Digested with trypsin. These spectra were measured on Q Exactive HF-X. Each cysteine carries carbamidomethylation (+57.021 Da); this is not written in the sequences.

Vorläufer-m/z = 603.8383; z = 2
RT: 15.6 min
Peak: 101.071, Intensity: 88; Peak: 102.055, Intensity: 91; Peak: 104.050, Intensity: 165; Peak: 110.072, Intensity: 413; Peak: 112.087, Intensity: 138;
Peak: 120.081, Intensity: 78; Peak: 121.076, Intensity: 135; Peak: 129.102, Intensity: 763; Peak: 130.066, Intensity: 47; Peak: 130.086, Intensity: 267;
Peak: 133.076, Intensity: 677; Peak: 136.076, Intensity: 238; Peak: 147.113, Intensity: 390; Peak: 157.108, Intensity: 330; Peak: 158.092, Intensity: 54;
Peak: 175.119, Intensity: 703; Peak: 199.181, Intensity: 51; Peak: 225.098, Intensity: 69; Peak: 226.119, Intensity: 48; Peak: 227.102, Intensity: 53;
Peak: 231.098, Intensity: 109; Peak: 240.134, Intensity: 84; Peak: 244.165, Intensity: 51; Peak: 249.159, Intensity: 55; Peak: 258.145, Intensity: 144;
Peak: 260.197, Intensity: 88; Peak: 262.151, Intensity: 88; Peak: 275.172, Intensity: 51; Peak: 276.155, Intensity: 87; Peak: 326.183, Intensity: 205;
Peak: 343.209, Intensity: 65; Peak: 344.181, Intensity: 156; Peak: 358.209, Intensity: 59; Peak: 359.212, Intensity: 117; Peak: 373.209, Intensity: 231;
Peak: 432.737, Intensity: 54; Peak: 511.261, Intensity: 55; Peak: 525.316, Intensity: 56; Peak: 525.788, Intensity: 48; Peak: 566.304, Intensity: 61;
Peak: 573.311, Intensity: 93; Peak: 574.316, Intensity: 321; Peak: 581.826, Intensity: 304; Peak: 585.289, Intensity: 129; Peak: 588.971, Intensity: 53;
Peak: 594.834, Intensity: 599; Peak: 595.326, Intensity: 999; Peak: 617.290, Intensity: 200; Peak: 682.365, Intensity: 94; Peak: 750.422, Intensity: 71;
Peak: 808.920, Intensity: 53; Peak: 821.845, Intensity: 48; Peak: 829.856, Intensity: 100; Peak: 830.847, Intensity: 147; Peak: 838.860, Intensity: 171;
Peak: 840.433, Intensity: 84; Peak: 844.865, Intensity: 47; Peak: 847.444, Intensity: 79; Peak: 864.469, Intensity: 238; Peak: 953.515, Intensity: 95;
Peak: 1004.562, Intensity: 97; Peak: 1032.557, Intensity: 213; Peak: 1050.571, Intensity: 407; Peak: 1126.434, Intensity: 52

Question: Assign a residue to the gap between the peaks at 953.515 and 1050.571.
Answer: Gap: 97.056 | Match: proline (P) | Residue mass: 97.053

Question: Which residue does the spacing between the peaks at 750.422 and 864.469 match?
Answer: The two peaks differ by 114.047; this matches asparagine (N), residue mass 114.043.

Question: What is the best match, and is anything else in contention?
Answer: RPLGTPQNPAR, probability 0.99

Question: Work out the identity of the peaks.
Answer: 101.07: Imm-Q, 112.09: Imm-R-NH3, 157.11: y1-H2O, 158.09: y1-NH3, 175.12: y1, 326.18: y3-NH3, 343.21: y3, 432.74: b8 2+, 525.32: b5, 525.79: y10 2+, 594.83: p-H2O 2+, 595.33: p-NH3 2+, 682.37: y6, 750.42: b7, 840.43: y8, 847.44: b8-NH3, 864.47: b8, 953.52: y9, 1004.56: a10, 1032.56: b10, 1050.57: y10

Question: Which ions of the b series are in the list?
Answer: b5, b7, b8 and b10.